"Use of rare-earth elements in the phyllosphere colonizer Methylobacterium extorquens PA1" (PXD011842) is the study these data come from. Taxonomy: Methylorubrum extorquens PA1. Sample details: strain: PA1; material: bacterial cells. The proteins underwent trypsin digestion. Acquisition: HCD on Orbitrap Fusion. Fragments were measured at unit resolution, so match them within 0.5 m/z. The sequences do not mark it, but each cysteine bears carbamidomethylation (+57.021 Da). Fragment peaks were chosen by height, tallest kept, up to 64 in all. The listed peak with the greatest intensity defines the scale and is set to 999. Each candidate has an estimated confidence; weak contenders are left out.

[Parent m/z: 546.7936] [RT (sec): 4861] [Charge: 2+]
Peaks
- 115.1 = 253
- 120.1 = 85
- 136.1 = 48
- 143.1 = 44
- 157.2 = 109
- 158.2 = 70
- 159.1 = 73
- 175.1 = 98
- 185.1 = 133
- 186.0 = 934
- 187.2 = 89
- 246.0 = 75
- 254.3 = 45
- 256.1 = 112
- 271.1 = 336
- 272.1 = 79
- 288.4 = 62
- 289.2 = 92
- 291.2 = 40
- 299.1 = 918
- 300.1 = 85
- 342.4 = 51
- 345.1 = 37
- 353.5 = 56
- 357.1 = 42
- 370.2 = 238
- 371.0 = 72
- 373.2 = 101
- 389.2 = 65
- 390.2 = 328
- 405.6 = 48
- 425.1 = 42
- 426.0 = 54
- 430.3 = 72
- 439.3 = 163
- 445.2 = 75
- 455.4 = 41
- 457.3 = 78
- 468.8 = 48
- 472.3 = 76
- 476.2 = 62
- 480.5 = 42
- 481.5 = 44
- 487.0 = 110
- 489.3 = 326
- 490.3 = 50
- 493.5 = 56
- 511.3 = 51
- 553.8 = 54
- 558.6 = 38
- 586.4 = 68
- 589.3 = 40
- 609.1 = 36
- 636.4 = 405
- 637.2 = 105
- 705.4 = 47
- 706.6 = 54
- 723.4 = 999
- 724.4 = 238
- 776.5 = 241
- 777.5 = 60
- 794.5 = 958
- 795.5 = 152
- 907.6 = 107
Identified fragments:
mz,ion
723.4,y6
794.5,y7
186.0,b2
299.1,b3
636.4,y5
271.1,a3
390.2,y3
489.3,y4
115.1,b1
370.2,b4
724.4,y6 M+1
439.3,b5-18
795.5,y7 M+1
157.2,y1-18
907.6,y8
637.2,y5 M+1
373.2,y3-17
175.1,y1
289.2,y2
120.1,imm(F)
457.3,b5
472.3,y4-17
371.0,b4 M+1
586.4,b6-18
490.3,y4 M+1
705.4,y6-18
Shortlist:
* [+43.0058]-AALASFVTNR (0.90)
Molecular formula: C47H77N15O15 | Error: +0.3 ppm | Bond coverage: 9 of 9 | Species: Methylorubrum extorquens